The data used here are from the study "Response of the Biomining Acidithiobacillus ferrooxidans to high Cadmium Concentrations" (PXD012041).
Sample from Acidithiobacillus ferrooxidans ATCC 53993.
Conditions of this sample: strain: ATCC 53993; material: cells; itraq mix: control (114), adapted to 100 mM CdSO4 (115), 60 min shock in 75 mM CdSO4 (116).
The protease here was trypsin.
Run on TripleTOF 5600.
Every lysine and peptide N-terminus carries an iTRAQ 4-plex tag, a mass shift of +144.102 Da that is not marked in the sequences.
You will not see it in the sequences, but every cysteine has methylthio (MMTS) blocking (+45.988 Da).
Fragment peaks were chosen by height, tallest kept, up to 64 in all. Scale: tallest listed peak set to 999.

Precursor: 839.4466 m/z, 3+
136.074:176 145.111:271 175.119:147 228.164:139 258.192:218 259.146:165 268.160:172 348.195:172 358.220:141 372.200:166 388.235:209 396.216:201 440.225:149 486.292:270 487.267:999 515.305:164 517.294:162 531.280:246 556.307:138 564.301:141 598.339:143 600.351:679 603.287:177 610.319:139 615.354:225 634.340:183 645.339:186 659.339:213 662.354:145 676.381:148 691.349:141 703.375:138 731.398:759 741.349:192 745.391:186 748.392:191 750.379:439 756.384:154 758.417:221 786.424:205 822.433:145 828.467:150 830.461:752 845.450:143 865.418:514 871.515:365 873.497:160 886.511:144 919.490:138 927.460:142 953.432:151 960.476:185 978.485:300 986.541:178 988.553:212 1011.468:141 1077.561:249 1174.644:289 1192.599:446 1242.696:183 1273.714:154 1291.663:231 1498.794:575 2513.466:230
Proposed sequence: VQDIMVPLGQVDVLDFAEVER (confidence 99%)
PTMs: only the fixed ones
Cleavages seen: 11 of 20
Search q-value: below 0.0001
Order not shown by the fragments: V1-D3, P7-Q10, F16-E20
Peak assignments: b3+ = 487.267; b5+ = 731.398; b6+ = 830.461; b4+ = 600.351; y7+ = 865.418; y10+ = 1192.599; y6+ = 750.379; y8+ = 978.485; whole tag = 145.111; y9+ = 1077.561; y11+ = 1291.663; y14-H2O++ = 786.424; y8-H2O+ = 960.476; y1+ = 175.119; internal PLGQVD = 610.319